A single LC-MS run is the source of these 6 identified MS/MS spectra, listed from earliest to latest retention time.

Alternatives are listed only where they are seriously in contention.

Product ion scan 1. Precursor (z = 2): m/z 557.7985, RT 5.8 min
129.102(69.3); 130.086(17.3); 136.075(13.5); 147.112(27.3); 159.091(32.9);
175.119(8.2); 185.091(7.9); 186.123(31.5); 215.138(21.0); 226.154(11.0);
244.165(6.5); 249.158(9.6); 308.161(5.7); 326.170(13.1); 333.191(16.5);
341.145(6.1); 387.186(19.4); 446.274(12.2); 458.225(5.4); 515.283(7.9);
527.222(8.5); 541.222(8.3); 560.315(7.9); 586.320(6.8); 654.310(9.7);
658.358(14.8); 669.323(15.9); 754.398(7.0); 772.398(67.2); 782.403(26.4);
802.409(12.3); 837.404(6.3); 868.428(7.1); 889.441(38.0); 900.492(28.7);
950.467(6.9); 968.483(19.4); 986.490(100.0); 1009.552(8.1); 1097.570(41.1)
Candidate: KPSGSPDLWK
Confidence in the match: secure, 99%
Other contenders: none
Peaks accounted for: 129.10 y1-H2O, 130.09 y1-NH3, 147.11 y1, 159.09 Imm-W, 185.09 PS internal, 226.15 b2, 326.17 PDL internal, 333.19 y2, 446.27 y3, 541.22 PSGSPD internal, 658.36 y5, 669.32 b7, 782.40 b8, 802.41 y7, 889.44 y8, 950.47 b9-H2O, 968.48 b9, 986.49 y9

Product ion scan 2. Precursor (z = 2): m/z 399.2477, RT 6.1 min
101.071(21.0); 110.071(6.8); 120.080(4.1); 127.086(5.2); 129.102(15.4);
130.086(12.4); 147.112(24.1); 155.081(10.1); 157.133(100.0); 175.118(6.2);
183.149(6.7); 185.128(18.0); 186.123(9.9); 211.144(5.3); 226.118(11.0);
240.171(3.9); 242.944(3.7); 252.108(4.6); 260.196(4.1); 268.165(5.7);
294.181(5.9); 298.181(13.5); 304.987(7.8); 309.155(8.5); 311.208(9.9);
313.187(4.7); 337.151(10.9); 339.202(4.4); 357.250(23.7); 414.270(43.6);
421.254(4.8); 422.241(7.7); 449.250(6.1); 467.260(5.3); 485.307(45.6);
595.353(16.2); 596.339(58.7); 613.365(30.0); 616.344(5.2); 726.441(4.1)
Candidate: ALQAGPLK
Confidence in the match: secure, 99%
Other contenders: none
Peaks accounted for: 101.07 Imm-Q, 127.09 GP-CO internal, 129.10 y1-H2O, 130.09 y1-NH3, 147.11 y1, 155.08 GP internal, 157.13 a2, 183.15 PL-CO internal, 185.13 b2, 211.14 PL internal, 226.12 AGP internal, 260.20 y2, 268.17 GPL internal, 313.19 b3, 339.20 AGPL internal, 357.25 y3, 414.27 y4, 485.31 y5, 596.34 y6-NH3, 613.37 y6

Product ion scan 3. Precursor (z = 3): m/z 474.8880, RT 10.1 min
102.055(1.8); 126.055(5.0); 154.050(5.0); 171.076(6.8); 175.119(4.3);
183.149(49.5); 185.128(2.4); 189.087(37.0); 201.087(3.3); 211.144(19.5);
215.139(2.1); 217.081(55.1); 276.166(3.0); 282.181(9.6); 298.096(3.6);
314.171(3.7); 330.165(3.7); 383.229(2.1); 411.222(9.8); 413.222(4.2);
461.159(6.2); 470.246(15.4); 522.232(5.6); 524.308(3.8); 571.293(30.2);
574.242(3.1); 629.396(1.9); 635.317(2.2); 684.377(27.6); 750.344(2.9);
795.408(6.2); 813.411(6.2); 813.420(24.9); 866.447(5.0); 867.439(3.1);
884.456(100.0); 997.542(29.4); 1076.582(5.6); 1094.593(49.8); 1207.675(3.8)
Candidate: C[Carbamidomethyl]HYLVDLDTMR
Confidence in the match: probable, 90%
Other contenders: none
Peaks accounted for: 175.12 y1, 298.10 b2, 461.16 b3, 522.23 y4, 574.24 b4, 635.32 y5, 750.34 y6
Looks chimeric with: SELPIAELTGHTR/3 at m/z 475.25, with 217.08 b2, 276.17 y2, 330.17 b3, 413.22 y3, 470.25 y4, 571.29 y5, 684.38 y6, 813.42 y7, 884.46 y8, 997.54 y9, 1094.59 y10, 1207.68 y11

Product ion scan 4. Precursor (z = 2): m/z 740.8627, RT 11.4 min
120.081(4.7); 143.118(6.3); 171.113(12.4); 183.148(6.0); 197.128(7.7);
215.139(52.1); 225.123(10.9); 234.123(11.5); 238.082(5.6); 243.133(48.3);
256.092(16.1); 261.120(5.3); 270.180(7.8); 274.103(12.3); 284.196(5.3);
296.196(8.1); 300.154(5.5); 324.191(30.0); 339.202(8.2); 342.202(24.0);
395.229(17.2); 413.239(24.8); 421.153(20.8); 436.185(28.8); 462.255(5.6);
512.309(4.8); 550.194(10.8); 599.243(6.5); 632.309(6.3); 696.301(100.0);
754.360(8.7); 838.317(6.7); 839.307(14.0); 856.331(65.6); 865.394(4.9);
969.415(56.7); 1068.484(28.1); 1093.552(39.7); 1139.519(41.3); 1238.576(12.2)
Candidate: ELVAVIC[Carbamidomethyl]PYC[Carbamidomethyl]EK
Confidence in the match: secure, 99%
Other contenders: none
Peaks accounted for: 143.12 VA-CO internal, 171.11 VA internal, 215.14 a2, 225.12 b2-H2O, 243.13 b2, 270.18 VAV internal, 284.20 LVA internal, 324.19 b3-H2O, 342.20 b3, 395.23 b4-H2O, 413.24 b4, 421.15 C[Carbamidomethyl]PY internal, 436.19 y3, 512.31 b5, 550.19 PYC[Carbamidomethyl]E internal, 599.24 y4, 696.30 y5, 838.32 y6-H2O, 839.31 y6-NH3, 856.33 y6, 969.42 y7, 1068.48 y8, 1139.52 y9

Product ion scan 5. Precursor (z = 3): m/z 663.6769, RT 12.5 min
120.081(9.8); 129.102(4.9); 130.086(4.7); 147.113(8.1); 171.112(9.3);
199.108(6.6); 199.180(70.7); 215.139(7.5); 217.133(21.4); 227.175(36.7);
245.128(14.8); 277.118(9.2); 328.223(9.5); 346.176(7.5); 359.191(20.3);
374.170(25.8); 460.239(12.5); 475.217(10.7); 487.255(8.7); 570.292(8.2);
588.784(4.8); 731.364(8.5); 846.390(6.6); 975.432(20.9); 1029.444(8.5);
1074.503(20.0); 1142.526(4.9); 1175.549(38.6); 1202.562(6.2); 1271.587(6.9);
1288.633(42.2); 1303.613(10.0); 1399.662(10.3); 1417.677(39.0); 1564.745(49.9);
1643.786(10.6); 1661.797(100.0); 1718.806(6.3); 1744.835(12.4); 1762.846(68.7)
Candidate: LITPFELTVEDRDTPDK
Confidence in the match: secure, 99%
Other contenders: none
Peaks accounted for: 120.08 Imm-F, 129.10 y1-H2O, 130.09 y1-NH3, 147.11 y1, 171.11 TP-CO internal, 199.11 TP internal, 199.18 a2, 215.14 IT internal, 217.13 PF-CO internal, 227.18 b2, 245.13 PF internal, 277.12 FE internal, 328.22 b3, 346.18 TPF internal, 359.19 y3, 374.17 PFE internal, 460.24 y4, 475.22 TPFE internal, 487.26 PFEL internal, 731.36 y6, 846.39 y7, 975.43 y8, 1074.50 y9, 1175.55 y10, 1288.63 y11, 1399.66 y12-H2O, 1417.68 y12, 1564.75 y13, 1643.79 y14-H2O, 1661.80 y14, 1744.84 y15-H2O, 1762.85 y15

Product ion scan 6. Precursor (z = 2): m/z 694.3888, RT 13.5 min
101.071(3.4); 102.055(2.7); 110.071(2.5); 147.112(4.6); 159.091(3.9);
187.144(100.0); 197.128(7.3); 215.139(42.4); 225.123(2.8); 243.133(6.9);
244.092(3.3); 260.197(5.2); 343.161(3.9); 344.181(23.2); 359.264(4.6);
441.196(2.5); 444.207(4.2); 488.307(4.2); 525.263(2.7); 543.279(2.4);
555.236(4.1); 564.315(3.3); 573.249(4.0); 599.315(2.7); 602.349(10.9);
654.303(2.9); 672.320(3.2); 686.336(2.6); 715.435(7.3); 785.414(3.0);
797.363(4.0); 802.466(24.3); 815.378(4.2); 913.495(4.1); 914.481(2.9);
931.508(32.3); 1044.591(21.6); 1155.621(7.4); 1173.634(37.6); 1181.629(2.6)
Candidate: TIEIESLNEVLK
Confidence in the match: secure, 99%
Other contenders: none
Peaks accounted for: 102.06 Imm-E, 147.11 y1, 187.14 a2, 197.13 b2-H2O, 215.14 b2, 225.12 IE-H2O internal, 243.13 IE internal, 244.09 NE internal, 260.20 y2, 343.16 NEV internal, 344.18 b3, 359.26 y3, 444.21 ESLN internal, 488.31 y4, 602.35 y5, 715.44 y6, 802.47 y7, 913.50 y8-H2O, 914.48 y8-NH3, 931.51 y8, 1044.59 y9, 1155.62 y10-H2O, 1173.63 y10

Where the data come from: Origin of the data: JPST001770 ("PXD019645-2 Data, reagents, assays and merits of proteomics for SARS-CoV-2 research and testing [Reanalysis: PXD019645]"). Cleaved with trypsin. Source instrument: Orbitrap Fusion Lumos.